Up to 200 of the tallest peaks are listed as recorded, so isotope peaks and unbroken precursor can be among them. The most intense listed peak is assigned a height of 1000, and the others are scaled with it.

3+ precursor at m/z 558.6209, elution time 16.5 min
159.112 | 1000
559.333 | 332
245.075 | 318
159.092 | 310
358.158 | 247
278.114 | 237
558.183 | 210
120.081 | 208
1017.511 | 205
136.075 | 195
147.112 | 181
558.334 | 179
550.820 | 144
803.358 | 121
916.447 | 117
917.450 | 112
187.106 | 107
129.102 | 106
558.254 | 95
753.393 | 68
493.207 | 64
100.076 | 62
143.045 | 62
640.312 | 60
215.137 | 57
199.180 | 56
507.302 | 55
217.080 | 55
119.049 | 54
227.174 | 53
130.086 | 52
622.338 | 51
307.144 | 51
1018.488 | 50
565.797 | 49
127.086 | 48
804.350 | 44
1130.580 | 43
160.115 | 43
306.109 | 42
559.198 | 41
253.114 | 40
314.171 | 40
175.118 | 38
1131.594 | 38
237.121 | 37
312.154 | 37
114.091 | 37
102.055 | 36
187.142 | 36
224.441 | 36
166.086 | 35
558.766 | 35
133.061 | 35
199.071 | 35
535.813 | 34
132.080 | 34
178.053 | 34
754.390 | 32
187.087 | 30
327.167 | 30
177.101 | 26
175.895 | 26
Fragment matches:
ion	m/z
y1 +K	147.112
y5	640.312
y6 +I	753.393
y7 +Y	916.447
y8 +T	1017.511
y9 +L	1130.580
y9++	565.797
y10++ +L	622.338
b2 +SV	187.106
y1-H2O	129.102
y1-NH3	130.086
a2	159.112
int(LT-CO)	187.142
int(LL-CO)	199.180
int(LT)	215.137
int(DE-CO)	217.080
int(LL)	227.174
int(DE)	245.075
int(DEL)	358.158
imm(E)	102.055
imm(Y)	136.075
a2 iso1	160.115
y6 iso1	754.390
y7 iso1	917.450
Best match: SVDELLTYINNH(cam)AK
Estimated confidence: 70%
Next best: other (30%)

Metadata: The study covers Dictyostelium discoideum and Salmonella enterica subsp. enterica serovar Typhimurium str. 14028S. Sample conditions: fraction: gel slice 7. Digestion enzyme: trypsin. Setup: Q Exactive, HCD.